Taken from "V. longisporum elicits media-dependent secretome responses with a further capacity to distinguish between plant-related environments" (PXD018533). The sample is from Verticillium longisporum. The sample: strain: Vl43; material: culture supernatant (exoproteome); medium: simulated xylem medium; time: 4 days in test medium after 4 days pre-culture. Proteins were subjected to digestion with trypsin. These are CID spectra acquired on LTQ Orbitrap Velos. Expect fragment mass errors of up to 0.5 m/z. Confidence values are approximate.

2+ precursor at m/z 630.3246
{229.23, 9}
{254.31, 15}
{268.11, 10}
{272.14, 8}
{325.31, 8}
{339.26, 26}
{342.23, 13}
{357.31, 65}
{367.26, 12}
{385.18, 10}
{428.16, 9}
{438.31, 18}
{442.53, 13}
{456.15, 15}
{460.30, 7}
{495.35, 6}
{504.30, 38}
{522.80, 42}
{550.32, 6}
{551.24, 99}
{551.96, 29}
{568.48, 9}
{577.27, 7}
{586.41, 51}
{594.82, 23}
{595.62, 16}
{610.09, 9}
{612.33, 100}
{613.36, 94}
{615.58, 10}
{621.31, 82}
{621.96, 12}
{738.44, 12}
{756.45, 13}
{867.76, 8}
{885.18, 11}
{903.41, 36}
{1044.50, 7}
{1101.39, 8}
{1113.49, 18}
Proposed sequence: ASGPWQEFPLK
Conf.: 99%
Mods: none
Formula: C60H86N14O16
Backbone bonds with an ion: 6 of 10
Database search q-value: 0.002
Precursor neutral mass: 1258.635 Da
Residues whose order the peaks leave open: P4-E7, P9-L10
Fragment ions: 357.31 is y3, 504.30 is y4, 1044.50 is y8, 522.80 is y8++, 1101.39 is y9, 551.24 is y9++, 594.82 is y10++, 756.45 is b7, 903.41 is b8, 1113.49 is b10, 339.26 is y3-H2O, 738.44 is b7-H2O, 621.31 is precursor-H2O++